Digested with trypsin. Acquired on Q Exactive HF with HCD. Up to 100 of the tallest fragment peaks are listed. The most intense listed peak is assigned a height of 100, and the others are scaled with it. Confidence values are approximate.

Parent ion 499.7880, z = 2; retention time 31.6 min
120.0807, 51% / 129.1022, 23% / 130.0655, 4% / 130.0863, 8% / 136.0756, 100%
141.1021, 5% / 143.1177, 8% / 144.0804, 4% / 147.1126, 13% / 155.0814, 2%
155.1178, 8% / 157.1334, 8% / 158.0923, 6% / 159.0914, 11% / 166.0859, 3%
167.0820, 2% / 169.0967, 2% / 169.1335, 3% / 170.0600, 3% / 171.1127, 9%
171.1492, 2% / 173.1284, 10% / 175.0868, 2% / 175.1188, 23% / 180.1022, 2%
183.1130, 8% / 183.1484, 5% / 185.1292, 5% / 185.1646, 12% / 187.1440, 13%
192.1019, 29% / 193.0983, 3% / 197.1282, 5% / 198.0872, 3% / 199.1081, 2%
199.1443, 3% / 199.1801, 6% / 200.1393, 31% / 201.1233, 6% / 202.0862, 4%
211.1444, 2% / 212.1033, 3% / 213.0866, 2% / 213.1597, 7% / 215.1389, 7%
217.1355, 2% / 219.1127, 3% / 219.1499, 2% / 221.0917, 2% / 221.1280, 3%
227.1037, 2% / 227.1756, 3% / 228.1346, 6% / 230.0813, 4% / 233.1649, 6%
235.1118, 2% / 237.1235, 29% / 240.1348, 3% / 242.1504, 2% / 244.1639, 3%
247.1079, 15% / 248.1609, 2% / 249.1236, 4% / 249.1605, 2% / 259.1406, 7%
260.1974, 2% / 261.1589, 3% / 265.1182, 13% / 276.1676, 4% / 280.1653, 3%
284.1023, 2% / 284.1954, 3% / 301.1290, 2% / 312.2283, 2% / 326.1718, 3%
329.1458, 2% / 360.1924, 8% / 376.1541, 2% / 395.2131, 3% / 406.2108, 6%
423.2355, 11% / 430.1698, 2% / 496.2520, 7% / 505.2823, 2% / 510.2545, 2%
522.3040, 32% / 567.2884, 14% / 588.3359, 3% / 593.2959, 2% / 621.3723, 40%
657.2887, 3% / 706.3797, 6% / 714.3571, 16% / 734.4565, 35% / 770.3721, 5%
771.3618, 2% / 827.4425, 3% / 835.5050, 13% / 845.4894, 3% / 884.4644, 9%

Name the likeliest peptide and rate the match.
1) YTIVVFTR | 99%

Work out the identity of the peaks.
120.0807,imm F
136.0756,imm Y
158.0923,y1-NH3
171.1492,int(VV-CO)
175.1188,y1
185.1646,int(IV-CO)
187.1440,int(TI-CO)
197.1282,int(TI-H2O)
199.1443,int(VV)
213.1597,int(IV)
215.1389,int(TI)
221.1280,int(FT-CO)
237.1235,a2
247.1079,b2-H2O
249.1236,int(FT)
259.1406,y2-NH3
265.1182,b2
276.1676,y2
312.2283,int(IVV)
360.1924,b3-H2O
406.2108,y3-NH3
423.2355,y3
505.2823,y4-NH3
522.3040,y4
621.3723,y5
734.4565,y6
835.5050,y7

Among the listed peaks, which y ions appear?
y1, y2, y3, y4, y5, y6 and y7.

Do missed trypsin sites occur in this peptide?
Missed cleavages: none.

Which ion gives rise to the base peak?
It is imm Y at m/z 136.0756: the immonium ion of tyrosine.

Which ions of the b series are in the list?
b2.